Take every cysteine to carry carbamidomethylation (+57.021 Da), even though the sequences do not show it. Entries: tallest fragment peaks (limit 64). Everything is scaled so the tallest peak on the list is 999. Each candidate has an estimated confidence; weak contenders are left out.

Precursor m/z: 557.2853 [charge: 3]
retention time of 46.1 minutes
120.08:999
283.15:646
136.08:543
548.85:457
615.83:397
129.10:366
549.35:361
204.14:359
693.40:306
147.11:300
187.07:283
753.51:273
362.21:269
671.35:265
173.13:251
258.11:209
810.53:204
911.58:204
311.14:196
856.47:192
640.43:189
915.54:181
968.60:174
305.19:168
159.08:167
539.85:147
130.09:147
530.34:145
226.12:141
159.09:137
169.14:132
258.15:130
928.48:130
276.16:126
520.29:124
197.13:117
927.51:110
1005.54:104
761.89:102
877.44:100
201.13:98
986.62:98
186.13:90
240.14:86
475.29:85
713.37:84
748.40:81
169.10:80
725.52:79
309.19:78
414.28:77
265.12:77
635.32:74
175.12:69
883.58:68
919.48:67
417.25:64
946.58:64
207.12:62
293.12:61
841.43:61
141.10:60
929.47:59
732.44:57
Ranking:
1) FYEPQKELDMIEK | 99%
Modified residues: none | Theoretical neutral mass: 1668.8069 Da | Matched intensity: 40% | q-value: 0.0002 | Source protein: DeoR/GlpR transcriptional regulator (fruR, A0A1D2KVH2) | Residues: 59-71 | Protein's organism: Brochothrix thermosphacta | Order not shown by the fragments: P4-Q5, M10-I11
Fragment assignments:
120.08	imm(F)
129.10	y1-H2O
130.09	y1-NH3
136.08	imm(Y)
147.11	y1
258.15	y2-H2O
276.16	y2
283.15	a2
311.14	b2
520.29	y4
615.83	y10(2+)
635.32	y5
671.35	y11-H2O(2+)
748.40	y6
761.89	y12(2+)
877.44	y7
1005.54	y8
Probable co-eluting peptide: RLGISLLGTGK (2+, m/z 557.86): y2 204.14, y3 305.19, y4 362.21, y5 475.29, b6 640.43, b7 753.51, b8 810.53, b9 911.58, b10 968.60

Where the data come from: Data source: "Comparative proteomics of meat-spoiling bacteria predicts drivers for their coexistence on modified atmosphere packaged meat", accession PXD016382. Conditions of this sample: material: bacterial cells; medium: meat simulation medium; time: exponential growth phase. Digestion was done with trypsin. Fragmentation was carried out by HCD, with Q Exactive HF-X as the instrument.